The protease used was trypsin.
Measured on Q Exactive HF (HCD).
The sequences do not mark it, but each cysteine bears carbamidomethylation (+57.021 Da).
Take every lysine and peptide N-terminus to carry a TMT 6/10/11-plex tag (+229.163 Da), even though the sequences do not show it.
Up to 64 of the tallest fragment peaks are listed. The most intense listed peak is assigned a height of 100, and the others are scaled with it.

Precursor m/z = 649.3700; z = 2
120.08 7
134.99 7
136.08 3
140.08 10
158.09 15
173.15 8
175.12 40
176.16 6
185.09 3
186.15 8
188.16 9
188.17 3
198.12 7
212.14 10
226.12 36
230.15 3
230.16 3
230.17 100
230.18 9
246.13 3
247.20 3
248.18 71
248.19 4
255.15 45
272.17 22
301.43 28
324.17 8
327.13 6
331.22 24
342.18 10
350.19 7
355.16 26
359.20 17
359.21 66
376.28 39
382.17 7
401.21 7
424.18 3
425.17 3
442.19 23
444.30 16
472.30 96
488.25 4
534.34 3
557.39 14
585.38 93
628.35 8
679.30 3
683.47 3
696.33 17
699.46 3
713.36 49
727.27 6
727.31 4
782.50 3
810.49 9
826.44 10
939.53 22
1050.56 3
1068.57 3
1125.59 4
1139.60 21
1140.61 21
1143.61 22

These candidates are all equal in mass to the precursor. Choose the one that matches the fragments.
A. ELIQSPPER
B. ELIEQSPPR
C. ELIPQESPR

Answer: C
Tally of matched b and y ions: 8 for A, 8 for B and 11 for C.

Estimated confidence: very high
Matched peaks: 175.12 = y1, 272.17 = y2, 359.20 = y3, 488.25 = y4, 713.36 = y6, 826.44 = y7, 359.21 = b1, 472.30 = b2, 585.38 = b3, 810.49 = b5, 939.53 = b6, 158.09 = y1-NH3, 255.15 = y2-NH3, 342.18 = y3-NH3, 696.33 = y6-NH3, 331.22 = a1, 444.30 = a2, 557.39 = a3, 782.50 = a5, 185.09 = internal-SP, 198.12 = internal-PQ-CO, 226.12 = internal-PQ, 355.16 = internal-PQE, 442.19 = internal-PQES, 230.17 = tag ion